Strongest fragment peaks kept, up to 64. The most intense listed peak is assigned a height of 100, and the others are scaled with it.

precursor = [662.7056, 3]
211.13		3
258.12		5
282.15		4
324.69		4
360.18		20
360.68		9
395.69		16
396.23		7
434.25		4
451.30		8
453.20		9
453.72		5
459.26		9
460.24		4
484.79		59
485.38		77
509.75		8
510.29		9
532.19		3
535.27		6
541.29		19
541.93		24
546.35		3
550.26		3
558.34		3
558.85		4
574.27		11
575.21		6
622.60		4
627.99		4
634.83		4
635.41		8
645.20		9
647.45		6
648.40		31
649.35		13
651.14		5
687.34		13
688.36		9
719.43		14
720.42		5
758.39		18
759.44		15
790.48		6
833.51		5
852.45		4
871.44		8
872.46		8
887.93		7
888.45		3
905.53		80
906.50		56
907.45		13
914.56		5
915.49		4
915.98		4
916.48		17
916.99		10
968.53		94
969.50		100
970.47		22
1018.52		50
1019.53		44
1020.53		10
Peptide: [+304.2071]-ETLAADIPLAIDHFR [0.99]
Mods: a TMTpro tag on the N-terminus; Calculated monoisotopic mass: 1985.0907 Da; Backbone bonds with an ion: 12 of 14; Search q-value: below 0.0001; Order taken from the database: H13-R15
Annotation: 360.18 b4^2+ | 395.69 b5^2+ | 434.25 b1 | 459.26 y3 | 484.79 y8^2+ | 509.75 b7^2+ | 535.27 b2 | 541.29 y9^2+ | 558.34 b8^2+ | 574.27 y4 | 648.40 b3 | 649.35 b3 isotope | 687.34 y5 | 719.43 b4 | 720.42 b4 isotope | 758.39 y6 | 790.48 b5 | 871.44 y7 | 905.53 b6 | 968.53 y8 | 1018.52 b7

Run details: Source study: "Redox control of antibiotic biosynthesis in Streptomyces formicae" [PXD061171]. The sample analysed here came from Streptomyces formicae. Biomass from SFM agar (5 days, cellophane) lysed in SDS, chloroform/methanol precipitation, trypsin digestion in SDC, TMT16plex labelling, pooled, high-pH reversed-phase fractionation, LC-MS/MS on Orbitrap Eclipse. Recorded for this sample: material: whole-cell biomass; medium: SFM agar; time: 5 days growth. The digestion used trypsin. Note that the data were acquired on Orbitrap Eclipse with CID fragmentation. MS2 resolution: low (0.5 m/z tolerance).